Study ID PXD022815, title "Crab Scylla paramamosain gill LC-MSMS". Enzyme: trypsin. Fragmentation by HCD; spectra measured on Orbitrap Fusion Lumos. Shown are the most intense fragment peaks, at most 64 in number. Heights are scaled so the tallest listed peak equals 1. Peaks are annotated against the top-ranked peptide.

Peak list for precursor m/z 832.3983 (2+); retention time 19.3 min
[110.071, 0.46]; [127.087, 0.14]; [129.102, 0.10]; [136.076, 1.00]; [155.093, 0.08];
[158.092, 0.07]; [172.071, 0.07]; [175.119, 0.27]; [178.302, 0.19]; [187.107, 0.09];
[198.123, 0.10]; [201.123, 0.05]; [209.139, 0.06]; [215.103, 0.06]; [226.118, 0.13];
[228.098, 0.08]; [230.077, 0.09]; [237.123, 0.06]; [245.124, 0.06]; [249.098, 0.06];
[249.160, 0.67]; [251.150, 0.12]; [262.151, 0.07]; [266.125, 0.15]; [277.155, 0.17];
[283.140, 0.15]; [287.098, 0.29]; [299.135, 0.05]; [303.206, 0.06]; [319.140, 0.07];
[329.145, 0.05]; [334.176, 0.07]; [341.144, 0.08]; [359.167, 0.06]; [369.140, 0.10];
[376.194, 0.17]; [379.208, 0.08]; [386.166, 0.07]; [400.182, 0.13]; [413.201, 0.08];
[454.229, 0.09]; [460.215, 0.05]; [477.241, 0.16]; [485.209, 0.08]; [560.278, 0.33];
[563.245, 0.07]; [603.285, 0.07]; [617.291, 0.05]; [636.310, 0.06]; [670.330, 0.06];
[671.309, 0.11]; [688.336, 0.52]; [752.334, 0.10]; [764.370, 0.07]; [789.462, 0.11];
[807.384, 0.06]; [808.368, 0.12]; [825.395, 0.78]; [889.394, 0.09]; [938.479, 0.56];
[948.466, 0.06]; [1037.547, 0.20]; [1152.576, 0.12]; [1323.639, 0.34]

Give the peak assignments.
110.071: imm. H, 136.076: imm. Y, 158.092: y1-NH3, 175.119: y1, 245.124: y2-NH3, 249.160: a2, 262.151: y2, 277.155: b2, 287.098: internal GND, 329.145: internal NDV, 334.176: b3, 359.167: y3-NH3, 376.194: y3, 379.208: internal LHQ, 386.166: internal GNDV, 400.182: internal LGND, 460.215: y4-NH3, 477.241: y4, 560.278: y5-CH4SO, 563.245: b5, 688.336: y6-CH4SO, 752.334: y6, 825.395: y7-CH4SO, 889.394: y7, 938.479: y8-CH4SO, 1037.547: y9-CH4SO, 1152.576: y10-CH4SO, 1323.639: y12-CH4SO

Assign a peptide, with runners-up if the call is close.
1. YLGNDVLHQM(+15.99)TNSR (99%)